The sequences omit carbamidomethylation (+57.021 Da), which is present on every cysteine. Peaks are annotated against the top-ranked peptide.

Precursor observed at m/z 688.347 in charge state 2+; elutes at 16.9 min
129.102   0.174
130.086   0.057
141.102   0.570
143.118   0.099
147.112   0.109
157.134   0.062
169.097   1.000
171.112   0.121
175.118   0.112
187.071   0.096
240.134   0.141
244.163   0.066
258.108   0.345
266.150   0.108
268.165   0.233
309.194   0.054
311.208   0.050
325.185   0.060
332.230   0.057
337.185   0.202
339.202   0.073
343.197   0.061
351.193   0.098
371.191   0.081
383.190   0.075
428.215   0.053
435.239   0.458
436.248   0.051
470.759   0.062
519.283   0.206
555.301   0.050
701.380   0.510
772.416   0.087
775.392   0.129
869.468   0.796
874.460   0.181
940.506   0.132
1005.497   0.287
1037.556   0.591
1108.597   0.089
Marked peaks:
ion	m/z
y1 +K	147.112
y3 +GK	332.230
y7	775.392
y8 +V	874.460
y9 +M	1005.497
b2 +AD	187.071
b3 +A	258.108
b4 +I	371.191
y1-18	129.102
y1-17	130.086
a4	343.197
Top hit: ADAIMVEQAN[+0.9840]GKK (probable, 90%)
Elemental formula: C57H98N16O21S; Calculated monoisotopic mass: 1374.6813 Da; Explained intensity: 20%; Backbone bonds with an ion: 7 of 12; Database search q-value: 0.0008; Measured neutral mass: 1374.679 Da; Stretches of unproven order: A1-D2, E7-N10, G11-K12

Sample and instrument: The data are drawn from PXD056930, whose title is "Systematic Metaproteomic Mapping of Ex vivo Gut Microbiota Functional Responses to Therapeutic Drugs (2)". Experimental condition: organism: human gut metagenome; material: feces (ex vivo cultured gut microbiota). For digestion, trypsin was used. MS2 spectra: HCD, acquired on Orbitrap Exploris 480.